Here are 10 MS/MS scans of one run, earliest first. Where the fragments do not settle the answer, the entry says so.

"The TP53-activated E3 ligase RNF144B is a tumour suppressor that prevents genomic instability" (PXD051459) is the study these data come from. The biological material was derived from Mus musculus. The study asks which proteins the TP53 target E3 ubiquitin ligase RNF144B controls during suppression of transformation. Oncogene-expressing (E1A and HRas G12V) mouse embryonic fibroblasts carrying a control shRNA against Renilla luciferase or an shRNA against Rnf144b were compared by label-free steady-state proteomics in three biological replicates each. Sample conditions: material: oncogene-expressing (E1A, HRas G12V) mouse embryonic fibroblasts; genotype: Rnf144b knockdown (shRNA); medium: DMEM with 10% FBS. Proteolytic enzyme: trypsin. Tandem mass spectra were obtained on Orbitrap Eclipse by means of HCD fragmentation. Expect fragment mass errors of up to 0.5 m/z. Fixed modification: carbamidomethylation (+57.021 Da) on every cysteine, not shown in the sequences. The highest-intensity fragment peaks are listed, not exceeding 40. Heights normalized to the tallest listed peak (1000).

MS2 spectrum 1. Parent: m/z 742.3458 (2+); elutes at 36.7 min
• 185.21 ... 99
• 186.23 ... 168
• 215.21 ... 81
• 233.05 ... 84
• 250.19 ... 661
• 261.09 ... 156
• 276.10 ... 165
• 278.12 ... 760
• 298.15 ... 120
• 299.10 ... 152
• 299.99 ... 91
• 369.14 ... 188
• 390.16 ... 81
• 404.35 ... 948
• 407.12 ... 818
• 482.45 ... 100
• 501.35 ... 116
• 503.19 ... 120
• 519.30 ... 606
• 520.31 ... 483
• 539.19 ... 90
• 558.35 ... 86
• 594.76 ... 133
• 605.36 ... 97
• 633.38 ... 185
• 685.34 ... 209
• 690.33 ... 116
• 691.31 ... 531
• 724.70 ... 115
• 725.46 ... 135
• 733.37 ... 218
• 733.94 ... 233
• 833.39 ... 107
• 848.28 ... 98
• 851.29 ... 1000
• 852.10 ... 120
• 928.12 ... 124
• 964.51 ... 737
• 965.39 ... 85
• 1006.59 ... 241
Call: NYELLCGDN(deam)TRK (secure, 99%)
PTMs: deamidation on N9 | Species: Bos taurus
Fragment matches:
mz,ion
404.35,y3
519.30,y4
691.31,y6
851.29,y7
964.51,y8
539.19,y9++
685.34,y11++
278.12,b2
407.12,b3
633.38,b5
501.35,y4-H2O
261.09,b2-NH3
390.16,b3-NH3
503.19,b4-NH3
250.19,a2
605.36,a5
833.39,b7-NH3 or y7-H2O
733.37,precursor-H2O++
852.10,y7 M+1

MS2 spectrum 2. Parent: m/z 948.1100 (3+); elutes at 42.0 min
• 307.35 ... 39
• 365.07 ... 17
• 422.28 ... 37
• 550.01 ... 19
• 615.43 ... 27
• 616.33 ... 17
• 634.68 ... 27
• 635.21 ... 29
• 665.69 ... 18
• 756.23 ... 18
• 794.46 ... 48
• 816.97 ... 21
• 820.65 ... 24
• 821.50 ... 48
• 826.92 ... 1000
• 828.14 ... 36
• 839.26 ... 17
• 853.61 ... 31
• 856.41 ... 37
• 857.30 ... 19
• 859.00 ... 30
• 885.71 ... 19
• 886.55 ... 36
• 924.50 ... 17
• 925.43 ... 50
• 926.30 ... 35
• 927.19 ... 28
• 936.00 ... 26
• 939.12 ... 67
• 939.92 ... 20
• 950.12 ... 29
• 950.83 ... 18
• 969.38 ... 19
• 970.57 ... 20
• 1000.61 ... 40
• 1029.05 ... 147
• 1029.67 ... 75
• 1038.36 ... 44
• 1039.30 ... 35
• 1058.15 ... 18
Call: YSNPPVQGEVMEGADNQGAGEQGRPVR (probable, 90%)
PTMs: none | Species: Mus musculus
Fragment matches:
mz,ion
886.55,y17++
936.00,y18++
1000.61,y19++
1029.05,y20++
826.92,y24+++

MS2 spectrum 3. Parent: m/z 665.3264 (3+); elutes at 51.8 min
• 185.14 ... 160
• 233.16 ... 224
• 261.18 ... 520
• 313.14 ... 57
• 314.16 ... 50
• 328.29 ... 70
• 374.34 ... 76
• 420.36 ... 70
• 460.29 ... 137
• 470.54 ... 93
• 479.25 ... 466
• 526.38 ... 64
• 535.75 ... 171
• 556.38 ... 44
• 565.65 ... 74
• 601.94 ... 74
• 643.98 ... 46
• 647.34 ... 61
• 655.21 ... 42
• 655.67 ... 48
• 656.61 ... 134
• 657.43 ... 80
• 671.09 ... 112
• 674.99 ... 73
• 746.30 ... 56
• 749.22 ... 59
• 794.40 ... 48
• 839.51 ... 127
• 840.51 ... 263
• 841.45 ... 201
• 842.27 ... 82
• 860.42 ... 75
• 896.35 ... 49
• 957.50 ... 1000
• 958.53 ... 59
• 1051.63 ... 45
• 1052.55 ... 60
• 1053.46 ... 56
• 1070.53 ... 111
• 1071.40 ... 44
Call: AIEPSGVAGCPDPSPVFHR via the M+1 peak (favoured, 80%)
Fragment matches:
mz,ion
655.21,y5
839.51,y7
420.36,y7++
1051.63,y9
526.38,y9++
840.51,y16++
185.14,b2

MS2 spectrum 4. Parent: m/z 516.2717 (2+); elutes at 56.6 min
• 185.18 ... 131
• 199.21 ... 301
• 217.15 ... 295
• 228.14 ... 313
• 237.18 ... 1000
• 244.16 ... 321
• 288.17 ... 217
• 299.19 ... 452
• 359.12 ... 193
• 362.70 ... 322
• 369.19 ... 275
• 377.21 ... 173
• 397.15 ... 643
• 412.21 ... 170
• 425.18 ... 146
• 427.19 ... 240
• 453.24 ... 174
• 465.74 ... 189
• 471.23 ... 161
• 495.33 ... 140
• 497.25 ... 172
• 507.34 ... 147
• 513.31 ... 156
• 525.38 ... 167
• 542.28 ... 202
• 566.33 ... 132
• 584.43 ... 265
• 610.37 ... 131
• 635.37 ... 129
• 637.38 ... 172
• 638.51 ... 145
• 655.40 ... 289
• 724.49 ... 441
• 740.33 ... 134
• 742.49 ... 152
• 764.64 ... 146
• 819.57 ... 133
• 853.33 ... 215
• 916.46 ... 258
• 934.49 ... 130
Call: INALTAASEAA (secure, 99%)
PTMs: none | Species: Mus musculus
Fragment matches:
mz,ion
377.21,y4
228.14,b2
299.19,b3
412.21,b4
513.31,b5
584.43,b6
655.40,b7
742.49,b8
495.33,b5-H2O
566.33,b6-H2O
637.38,b7-H2O
724.49,b8-H2O
507.34,precursor-H2O++

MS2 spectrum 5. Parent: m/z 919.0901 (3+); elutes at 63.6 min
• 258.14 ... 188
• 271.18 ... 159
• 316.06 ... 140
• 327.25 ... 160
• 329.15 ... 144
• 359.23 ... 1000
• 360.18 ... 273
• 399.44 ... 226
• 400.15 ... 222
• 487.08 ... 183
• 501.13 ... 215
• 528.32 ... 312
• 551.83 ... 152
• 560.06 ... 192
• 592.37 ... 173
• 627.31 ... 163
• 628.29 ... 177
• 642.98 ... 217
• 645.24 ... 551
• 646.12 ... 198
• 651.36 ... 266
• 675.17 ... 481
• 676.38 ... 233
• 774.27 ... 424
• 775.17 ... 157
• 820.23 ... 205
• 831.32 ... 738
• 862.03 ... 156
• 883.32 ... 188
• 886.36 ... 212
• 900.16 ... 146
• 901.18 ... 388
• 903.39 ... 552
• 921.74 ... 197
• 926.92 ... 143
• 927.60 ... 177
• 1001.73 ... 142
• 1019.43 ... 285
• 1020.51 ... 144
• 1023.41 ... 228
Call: AAQEQFGGNPFATVGSSSTSGEGTQPSR (probable, 90%)
PTMs: none | Species: Mus musculus
Fragment matches:
mz,ion
359.23,y3
487.08,y4
645.24,y6
774.27,y7
831.32,y8
1019.43,y10
926.92,y19++
271.18,b3
400.15,b4
528.32,b5
675.17,b6
903.39,b9
627.31,y6-H2O
628.29,y6-NH3
886.36,b9-NH3
360.18,y3 M+1
646.12,y6 M+1
775.17,y7 M+1
1020.51,y10 M+1

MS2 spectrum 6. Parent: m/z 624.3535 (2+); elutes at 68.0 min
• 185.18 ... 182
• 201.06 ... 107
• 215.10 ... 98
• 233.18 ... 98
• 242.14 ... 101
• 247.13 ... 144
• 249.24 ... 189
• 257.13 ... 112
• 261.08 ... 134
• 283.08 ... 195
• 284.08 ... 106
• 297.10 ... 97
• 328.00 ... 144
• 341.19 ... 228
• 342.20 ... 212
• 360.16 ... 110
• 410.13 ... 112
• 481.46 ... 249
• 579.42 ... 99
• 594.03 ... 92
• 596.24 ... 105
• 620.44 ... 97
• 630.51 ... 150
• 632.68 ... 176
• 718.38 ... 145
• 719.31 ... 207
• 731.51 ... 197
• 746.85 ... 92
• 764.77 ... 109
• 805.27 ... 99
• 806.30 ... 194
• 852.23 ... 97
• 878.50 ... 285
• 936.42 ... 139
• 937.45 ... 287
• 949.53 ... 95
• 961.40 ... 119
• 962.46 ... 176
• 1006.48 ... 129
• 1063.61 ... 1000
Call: AIGGAFTEQILK (secure, 99%)
PTMs: none | Species: Mus musculus
Fragment matches:
mz,ion
630.51,y5
731.51,y6
878.50,y7
949.53,y8
1006.48,y9
1063.61,y10
185.18,b2
242.14,b3

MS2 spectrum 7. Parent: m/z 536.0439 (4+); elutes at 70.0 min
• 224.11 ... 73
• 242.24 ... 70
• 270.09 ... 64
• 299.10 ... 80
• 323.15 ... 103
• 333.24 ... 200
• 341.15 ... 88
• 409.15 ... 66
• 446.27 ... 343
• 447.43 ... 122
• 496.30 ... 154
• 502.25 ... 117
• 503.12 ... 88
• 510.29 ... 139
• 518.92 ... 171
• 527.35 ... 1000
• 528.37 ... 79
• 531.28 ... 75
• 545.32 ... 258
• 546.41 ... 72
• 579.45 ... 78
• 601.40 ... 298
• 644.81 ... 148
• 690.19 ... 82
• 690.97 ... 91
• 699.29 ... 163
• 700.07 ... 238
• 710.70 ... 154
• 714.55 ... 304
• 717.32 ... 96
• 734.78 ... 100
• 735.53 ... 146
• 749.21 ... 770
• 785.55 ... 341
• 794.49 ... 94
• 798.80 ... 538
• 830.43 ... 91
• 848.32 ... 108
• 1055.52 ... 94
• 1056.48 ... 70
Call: DRTDVFAIHPTSGVVVLTGR via the M+1 peak (probable, 90%)
PTMs: none | Species: Mus musculus
Fragment matches:
mz,ion
333.24,y3
446.27,y4
545.32,y5
518.92,y15+++
1055.52,b9
699.29,b13++
749.21,b14++
798.80,b15++
848.32,b16++
527.35,y5-H2O
717.32,b6-NH3
531.28,precursor-H2O++++
447.43,y4 M+1
546.41,y5 M+1
1056.48,b9 M+1

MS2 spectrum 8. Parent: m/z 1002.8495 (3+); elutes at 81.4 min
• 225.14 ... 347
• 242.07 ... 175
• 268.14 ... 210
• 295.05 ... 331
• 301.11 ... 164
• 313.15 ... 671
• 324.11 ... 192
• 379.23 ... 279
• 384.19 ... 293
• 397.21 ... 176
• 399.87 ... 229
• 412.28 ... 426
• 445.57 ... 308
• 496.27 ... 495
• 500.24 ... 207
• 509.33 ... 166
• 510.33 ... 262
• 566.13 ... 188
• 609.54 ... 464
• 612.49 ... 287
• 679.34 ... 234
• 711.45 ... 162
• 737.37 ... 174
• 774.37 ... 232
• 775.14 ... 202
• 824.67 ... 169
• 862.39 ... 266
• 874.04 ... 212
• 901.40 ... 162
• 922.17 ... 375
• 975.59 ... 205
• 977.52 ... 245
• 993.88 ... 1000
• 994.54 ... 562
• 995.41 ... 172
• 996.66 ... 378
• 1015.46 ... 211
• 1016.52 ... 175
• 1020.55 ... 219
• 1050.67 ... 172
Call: PSQVPAVEVIPAGASYNPTFEDHQALLR (probable, 90%)
PTMs: none | Species: Mus musculus
Fragment matches:
mz,ion
737.37,y6
993.88,y18++
1050.67,y19++
313.15,b3
412.28,b4
509.33,b5
679.34,b7
1020.55,b10
295.05,b3-H2O
384.19,y3-NH3 or a4

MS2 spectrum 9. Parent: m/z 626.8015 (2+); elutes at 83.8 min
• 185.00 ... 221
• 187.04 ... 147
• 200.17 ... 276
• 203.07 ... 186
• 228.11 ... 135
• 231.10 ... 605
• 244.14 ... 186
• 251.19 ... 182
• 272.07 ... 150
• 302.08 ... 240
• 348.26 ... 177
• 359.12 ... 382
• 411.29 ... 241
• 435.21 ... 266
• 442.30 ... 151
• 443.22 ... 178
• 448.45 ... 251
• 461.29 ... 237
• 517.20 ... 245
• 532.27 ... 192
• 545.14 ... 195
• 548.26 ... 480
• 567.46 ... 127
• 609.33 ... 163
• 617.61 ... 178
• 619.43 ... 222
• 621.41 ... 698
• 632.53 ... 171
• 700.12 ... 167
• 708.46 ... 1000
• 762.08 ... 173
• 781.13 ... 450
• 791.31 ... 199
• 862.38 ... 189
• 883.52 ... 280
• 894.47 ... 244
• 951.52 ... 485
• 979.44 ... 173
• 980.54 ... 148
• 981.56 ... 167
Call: DDAGWSPLHIAA (secure, 99%)
PTMs: none | Species: Mus musculus
Fragment matches:
mz,ion
411.29,y4
621.41,y6
708.46,y7
894.47,y8
951.52,y9
231.10,b2
302.08,b3
359.12,b4
545.14,b5
979.44,b9
203.07,a2
517.20,a5

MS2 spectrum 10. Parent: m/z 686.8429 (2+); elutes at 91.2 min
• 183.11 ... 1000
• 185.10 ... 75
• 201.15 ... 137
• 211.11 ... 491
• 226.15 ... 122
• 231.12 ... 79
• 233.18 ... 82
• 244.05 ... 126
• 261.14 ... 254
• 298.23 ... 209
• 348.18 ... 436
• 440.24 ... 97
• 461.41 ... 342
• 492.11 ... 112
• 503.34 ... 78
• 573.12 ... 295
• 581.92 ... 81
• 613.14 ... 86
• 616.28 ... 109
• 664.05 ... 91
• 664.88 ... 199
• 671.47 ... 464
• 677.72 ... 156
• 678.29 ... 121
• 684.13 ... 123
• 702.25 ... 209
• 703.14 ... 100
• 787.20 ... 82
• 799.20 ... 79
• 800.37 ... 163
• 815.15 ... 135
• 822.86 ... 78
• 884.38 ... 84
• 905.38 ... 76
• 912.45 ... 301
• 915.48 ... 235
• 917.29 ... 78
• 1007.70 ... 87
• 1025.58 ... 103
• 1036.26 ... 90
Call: PLSCDEPILSNK (secure, 99%)
PTMs: only the fixed ones | Species: Mus musculus
Fragment matches:
mz,ion
261.14,y2
348.18,y3
461.41,y4
671.47,y6
800.37,y7
915.48,y8
581.92,y10++
211.11,b2
298.23,b3
573.12,b5
702.25,b6
799.20,b7
912.45,b8
1025.58,b9
244.05,y2-NH3
440.24,b4-H2O
183.11,a2
884.38,a8
677.72,precursor-H2O++
703.14,b6 M+1